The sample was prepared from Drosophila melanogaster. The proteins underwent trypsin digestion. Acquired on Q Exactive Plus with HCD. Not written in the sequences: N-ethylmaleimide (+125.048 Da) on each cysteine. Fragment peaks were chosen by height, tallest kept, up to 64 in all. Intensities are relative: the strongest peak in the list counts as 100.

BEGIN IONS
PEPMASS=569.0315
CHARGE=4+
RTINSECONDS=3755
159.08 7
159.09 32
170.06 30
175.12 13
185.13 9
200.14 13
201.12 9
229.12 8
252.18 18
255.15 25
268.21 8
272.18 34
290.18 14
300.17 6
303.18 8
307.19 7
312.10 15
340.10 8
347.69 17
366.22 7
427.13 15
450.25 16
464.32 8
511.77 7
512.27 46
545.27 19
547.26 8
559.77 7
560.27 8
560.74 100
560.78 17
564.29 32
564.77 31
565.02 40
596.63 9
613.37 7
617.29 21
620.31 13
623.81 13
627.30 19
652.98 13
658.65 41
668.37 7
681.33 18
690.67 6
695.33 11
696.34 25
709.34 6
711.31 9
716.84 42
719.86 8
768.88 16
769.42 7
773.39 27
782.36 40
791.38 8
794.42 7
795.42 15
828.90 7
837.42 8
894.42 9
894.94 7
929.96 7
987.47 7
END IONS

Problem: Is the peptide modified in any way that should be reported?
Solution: No, nothing to report.

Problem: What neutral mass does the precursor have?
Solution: From (m/z − 1.00728) × 4 we get 2272.097 Da.

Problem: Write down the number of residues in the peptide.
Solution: It has 18 residues.

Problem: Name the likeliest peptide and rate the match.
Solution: WLDANQLADKEEYEHRQK
How sure: almost certain

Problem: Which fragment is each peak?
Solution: 159.09 -> immonium W, 272.18 -> a2, 300.17 -> b2, 559.77 -> y8(2+), 560.27 -> y8(2+) 13C, 564.77 -> precursor-NH3(4+), 565.02 -> precursor-NH3(4+) 13C, 596.63 -> y14(3+), 620.31 -> y15(3+), 623.81 -> y9(2+), 658.65 -> y16(3+), 681.33 -> y10(2+), 696.34 -> y17(3+), 711.31 -> b6-NH3, 716.84 -> y11(2+), 773.39 -> y12(2+), 828.90 -> y13-NH3(2+), 837.42 -> y13(2+), 929.96 -> y15(2+), 987.47 -> y16(2+)

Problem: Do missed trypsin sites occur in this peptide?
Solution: The sequence shows 2: after K10 and R16.

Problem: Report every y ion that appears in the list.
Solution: y8, y9, y10, y11, y12, y13, y14, y15, y16 and y17.